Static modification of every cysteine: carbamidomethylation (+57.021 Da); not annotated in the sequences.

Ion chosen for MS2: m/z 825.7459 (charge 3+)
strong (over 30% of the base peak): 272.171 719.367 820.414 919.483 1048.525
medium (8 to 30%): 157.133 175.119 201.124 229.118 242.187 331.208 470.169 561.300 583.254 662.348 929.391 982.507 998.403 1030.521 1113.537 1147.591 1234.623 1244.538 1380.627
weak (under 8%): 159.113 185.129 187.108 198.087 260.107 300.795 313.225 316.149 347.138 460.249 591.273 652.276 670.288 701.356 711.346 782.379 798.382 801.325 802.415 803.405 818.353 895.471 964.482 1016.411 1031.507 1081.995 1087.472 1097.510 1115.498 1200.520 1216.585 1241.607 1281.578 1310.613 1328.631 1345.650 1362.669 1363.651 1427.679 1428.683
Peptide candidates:
* ALKPPCDLSMQSVEVTGTTEGVR (99%)
Mods: only the fixed ones
Monoisotopic mass: 2474.2145 Da
Error: +0.5 ppm
Matched intensity: 79%
Bonds covered: 17 of 22
Taxon: Rattus norvegicus
Order not fixed by the main ion series: A1-L2, P4-D7, G21-V22
Peak annotations:
157.133 → a2
159.113 → internal-SV-CO
175.119 → y1
185.129 → b2
187.108 → internal-SV
201.124 → internal-LS
229.118 → internal-DL
242.187 → internal-LK
260.107 → internal-MQ
313.225 → b3
316.149 → internal-DLS
331.208 → y3
347.138 → internal-SMQ
460.249 → y4
470.169 → internal-PPCD
561.300 → y5
583.254 → internal-PPCDL
662.348 → y6
670.288 → internal-PPCDLS
701.356 → y7-H2O
719.367 → y7
782.379 → b7
802.415 → y8-H2O
820.414 → y8
895.471 → b8
919.483 → y9
964.482 → b9-H2O
982.507 → b9
1030.521 → y10-H2O
1031.507 → y10-NH3
1048.525 → y10
1081.995 → y20(2+)
1113.537 → b10
1147.591 → y11
1234.623 → y12
1241.607 → b11
1310.613 → b12-H2O
1328.631 → b12
1345.650 → y13-NH3
1362.669 → y13
1427.679 → b13
1428.683 → b13 M+1

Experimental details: Derived from Rattus norvegicus. Sample details: strain: Sprague-Dawley; material: liver; treatment: disulfiram; dose: 100 mg/kg body weight; medium: standard diet; time: 12 weeks. Digestion enzyme: trypsin. Instrument used: Q Exactive. Fragmentation used: HCD.